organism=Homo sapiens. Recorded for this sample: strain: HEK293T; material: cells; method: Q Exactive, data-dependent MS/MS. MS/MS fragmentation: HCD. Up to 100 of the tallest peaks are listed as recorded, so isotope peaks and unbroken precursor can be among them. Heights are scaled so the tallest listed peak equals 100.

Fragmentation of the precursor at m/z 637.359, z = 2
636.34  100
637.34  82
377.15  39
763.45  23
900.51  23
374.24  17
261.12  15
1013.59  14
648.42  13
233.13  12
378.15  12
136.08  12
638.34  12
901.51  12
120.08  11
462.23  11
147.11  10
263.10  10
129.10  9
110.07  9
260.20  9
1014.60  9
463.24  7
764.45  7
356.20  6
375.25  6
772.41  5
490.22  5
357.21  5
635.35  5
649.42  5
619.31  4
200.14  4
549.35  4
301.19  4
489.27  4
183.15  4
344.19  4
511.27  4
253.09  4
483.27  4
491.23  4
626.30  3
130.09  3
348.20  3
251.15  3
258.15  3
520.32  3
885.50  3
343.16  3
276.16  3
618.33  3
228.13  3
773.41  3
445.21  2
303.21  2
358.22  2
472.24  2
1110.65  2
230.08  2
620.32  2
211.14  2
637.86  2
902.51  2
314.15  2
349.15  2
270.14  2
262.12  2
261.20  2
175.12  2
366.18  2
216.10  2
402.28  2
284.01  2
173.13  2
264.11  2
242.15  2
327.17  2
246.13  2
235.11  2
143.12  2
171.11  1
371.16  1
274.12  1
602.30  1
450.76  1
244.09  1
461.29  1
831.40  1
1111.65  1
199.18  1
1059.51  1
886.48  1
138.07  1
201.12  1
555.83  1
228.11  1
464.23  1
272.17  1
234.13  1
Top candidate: YPLHDVFVRK
How sure: 99%
Modified residues: none | Chemical formula: C61H92N16O14 | Intensity explained: 36% | Protein match: Small ribosomal subunit protein eS1 (RPS3A, P61247) | Protein positions: 205-214 | Organism: Homo sapiens | Stretches of unproven order: none
Fragment matches: imm. H = 110.07 | imm. F = 120.08 | y1-18 = 129.10 | y1-17 = 130.09 | imm. Y = 136.08 | y1 = 147.11 | int(PL-28) = 183.15 | int(PL) = 211.14 | a2 = 233.13 | int(LH) = 251.15 | int(HD) = 253.09 | b2 = 261.12 | b2 iso1 = 262.12 | y2 = 303.21 | int(PLH) = 348.20 | b3-18 = 356.20 | int(LHD) = 366.18 | y3 = 402.28 | y7(2+) = 450.76 | a4 = 483.27 | b4 = 511.27 | y4 = 549.35 | y9(2+) = 555.83 | b5 = 626.30 | y5 = 648.42 | y5 iso1 = 649.42 | y6 = 763.45 | y6 iso1 = 764.45 | y7 = 900.51 | y7 iso1 = 901.51 | y7 iso2 = 902.51 | y8 = 1013.59 | y8 iso1 = 1014.60 | y9 = 1110.65 | y9 iso1 = 1111.65